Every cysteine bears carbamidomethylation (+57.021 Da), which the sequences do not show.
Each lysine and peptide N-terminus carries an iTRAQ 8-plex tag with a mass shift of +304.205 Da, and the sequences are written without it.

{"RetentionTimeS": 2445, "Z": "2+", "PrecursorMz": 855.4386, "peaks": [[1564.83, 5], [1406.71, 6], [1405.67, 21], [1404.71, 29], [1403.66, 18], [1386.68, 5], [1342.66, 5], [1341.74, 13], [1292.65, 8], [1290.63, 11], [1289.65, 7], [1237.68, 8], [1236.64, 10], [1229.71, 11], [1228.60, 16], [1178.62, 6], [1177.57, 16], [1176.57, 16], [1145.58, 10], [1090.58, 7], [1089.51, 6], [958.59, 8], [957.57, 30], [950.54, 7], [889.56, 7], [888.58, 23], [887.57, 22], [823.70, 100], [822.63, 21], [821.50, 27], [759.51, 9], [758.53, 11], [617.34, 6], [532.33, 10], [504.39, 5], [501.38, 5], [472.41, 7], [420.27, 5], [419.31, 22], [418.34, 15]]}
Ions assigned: 617.34 y5; 957.57 y9; 1145.58 y11 +ST; 1292.65 y12 +M[Oxidation]; 418.34 b1 +I; 958.59 y9 13C
Rank 1: IM[Oxidation]STPGGEEAIER
Confidence: good
Elemental formula: C64[13C]7H120N19[15N]O26S
Explained intensity: 13%
Bond coverage: 4 of 12
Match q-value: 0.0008
Stretches of unproven order: S3-T4, P5-E8, E9-R13

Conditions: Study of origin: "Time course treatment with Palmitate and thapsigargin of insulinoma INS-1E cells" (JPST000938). The sample material stems from Rattus rattus. Conditions of this sample: material: INS-1E insulinoma cells; strain: INS-1E. Digestion of the proteins employed trypsin. Acquisition details: instrument LTQ Orbitrap Velos, fragmentation CID. Expect fragment mass errors of up to 0.5 m/z.